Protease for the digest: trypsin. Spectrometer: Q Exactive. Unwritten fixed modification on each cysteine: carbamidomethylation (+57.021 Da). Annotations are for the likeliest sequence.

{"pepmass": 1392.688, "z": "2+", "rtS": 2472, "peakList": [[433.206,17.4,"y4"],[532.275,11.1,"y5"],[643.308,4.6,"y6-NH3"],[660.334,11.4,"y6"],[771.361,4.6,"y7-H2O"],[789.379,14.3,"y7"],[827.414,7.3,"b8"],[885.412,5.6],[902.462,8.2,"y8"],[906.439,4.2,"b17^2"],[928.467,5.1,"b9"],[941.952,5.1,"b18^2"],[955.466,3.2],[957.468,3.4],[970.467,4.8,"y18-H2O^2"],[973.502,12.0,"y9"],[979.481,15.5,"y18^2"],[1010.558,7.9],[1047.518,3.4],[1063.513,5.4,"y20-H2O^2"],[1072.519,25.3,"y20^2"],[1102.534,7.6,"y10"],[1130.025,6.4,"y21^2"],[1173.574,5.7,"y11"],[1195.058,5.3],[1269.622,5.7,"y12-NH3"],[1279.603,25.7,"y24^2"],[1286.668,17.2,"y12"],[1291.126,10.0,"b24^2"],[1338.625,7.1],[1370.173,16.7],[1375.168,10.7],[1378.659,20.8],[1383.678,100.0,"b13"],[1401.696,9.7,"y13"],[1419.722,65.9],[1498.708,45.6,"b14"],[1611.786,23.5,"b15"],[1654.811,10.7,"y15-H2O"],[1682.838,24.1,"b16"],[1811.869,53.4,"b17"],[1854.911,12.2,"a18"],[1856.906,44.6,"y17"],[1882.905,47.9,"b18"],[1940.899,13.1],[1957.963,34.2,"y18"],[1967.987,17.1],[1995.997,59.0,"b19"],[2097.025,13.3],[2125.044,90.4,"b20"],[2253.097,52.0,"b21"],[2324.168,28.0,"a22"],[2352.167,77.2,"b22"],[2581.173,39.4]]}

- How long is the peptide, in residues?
  Peptide length = 26 residues.

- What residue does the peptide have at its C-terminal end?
  Lysine, written K.

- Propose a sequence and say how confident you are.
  {"LLGIEDADTPSRDDLAEALEQVNDGK": 0.99}

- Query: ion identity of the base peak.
  The ion b13 gives the peak at m/z 1383.678; it corresponds to the first 13 residues (LLGIEDADTPSRD), charge 1+.

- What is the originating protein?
  Ycf3-interacting protein 1, chloroplastic (Y3IP1, Q9LU01), residues 148 to 173; it is shared, with other genes numbering 1.

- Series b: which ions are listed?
  b8, b9, b13, b14, b15, b16, b17, b18, b19, b20, b21, b22 and b24.